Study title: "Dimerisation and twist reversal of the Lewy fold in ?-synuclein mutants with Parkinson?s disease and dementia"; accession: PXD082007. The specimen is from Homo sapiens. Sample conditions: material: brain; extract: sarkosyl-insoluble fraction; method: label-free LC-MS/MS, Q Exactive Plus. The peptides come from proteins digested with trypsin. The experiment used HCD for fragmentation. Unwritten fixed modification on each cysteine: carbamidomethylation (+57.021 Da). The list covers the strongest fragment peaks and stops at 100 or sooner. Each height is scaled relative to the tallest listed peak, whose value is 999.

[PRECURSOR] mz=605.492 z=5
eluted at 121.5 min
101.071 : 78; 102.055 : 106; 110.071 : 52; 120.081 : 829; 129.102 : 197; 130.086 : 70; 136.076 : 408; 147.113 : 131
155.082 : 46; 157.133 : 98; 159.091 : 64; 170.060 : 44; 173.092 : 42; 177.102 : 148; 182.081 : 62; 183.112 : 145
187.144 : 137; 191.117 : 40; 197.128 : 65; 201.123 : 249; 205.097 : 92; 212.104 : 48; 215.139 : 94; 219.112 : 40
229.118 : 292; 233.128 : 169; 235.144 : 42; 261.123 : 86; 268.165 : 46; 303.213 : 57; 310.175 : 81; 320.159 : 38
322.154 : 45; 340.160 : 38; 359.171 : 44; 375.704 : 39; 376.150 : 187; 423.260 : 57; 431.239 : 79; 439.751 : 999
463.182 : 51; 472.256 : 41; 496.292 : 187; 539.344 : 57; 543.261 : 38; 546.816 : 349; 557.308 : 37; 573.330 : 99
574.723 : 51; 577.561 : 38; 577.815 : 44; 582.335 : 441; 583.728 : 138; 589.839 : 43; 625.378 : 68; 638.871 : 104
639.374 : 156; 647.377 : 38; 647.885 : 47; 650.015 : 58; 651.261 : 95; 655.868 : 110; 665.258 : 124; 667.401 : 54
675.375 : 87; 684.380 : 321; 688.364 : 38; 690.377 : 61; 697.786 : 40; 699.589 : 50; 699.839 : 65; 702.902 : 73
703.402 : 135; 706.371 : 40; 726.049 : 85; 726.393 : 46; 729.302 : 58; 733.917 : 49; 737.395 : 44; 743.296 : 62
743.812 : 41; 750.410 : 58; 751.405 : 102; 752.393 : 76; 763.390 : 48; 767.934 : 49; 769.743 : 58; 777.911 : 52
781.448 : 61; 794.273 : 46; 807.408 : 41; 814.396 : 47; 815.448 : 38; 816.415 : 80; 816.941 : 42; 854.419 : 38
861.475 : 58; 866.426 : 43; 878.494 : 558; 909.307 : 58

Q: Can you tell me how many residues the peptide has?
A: 26 residues in total.

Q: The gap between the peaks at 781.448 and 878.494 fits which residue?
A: It works out to 97.046, which fits proline (P) (residue mass 97.053).

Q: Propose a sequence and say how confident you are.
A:
1. LDPYDSSEDDKEYVGFATLPNQVHRK (0.99)

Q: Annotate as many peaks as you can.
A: y1 +K = 147.113; y2 +R = 303.213; y4 +VH = 539.344; y5 +Q = 667.401; y6 +N = 781.448; y7 +P = 878.494; y7(2+) = 439.751; y8(2+) +L = 496.292; y9(2+) +T = 546.816; y10(2+) +A = 582.335; y11(2+) +F = 655.868; y12(2+) +G = 684.380; y13(2+) +V = 733.917; y14(2+) +Y = 815.448; y18(3+) = 706.371; y21(3+) +SSE = 807.408; b2 +LD = 229.118; b12(2+) = 697.786; y1-H2O = 129.102; y1-NH3 = 130.086; y7-NH3 = 861.475; y7-NH3(2+) = 431.239; y10-H2O(2+) = 573.330; y12-H2O(2+) = 675.375; a2 = 201.123; internal AT-H2O = 155.082; internal AT = 173.092; internal GF-CO = 177.102; internal TL-CO = 187.144; internal FA-CO = 191.117; internal TL-H2O = 197.128; internal GF = 205.097; internal PN = 212.104; internal TL = 215.139; internal FA = 219.112; internal PY-CO = 233.128; internal PY = 261.123; internal YVG = 320.159; internal PNQ = 340.160; internal DPY = 376.150; internal PYDS = 463.182; imm Q = 101.071; imm E = 102.055; imm H = 110.071; imm F = 120.081; imm Y = 136.076